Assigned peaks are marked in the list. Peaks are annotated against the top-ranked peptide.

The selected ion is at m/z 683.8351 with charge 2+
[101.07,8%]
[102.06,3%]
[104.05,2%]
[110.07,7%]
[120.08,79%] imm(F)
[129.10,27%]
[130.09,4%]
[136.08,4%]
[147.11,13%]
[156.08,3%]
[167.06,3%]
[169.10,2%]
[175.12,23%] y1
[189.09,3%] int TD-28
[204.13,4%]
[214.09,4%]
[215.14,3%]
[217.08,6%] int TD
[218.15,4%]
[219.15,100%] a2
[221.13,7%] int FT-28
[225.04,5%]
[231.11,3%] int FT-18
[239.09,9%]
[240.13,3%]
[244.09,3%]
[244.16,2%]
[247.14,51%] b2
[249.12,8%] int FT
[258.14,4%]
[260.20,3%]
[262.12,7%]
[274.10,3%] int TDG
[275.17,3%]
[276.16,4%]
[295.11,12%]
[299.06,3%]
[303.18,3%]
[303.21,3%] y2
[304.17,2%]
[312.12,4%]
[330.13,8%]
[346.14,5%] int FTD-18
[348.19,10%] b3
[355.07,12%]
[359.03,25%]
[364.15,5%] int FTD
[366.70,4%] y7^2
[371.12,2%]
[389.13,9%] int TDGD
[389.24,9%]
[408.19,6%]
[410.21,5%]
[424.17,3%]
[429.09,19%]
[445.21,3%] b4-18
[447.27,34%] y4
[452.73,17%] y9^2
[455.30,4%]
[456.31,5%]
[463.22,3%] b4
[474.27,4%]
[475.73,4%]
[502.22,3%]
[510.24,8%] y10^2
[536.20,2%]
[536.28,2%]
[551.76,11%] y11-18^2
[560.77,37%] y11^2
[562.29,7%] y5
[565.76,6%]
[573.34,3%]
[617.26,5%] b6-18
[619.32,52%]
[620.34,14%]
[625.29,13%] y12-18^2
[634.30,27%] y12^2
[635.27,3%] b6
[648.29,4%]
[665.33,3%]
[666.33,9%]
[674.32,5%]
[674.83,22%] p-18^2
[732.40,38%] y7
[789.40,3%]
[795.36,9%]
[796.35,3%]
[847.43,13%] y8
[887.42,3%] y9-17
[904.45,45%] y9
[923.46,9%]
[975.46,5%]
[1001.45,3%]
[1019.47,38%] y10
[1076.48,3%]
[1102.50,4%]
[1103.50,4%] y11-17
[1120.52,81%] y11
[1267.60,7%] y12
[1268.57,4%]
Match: VFTDGDLGDSGKR
Posterior probability: 0.99
Next best: none
Precursor mass error: +2.3 ppm
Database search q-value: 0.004
Peptide ends: one end was not made by the enzyme

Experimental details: The study's record names Homo sapiens and Mus musculus. enzyme=trypsin. The mass spectrometer used for acquisition was Q Exactive.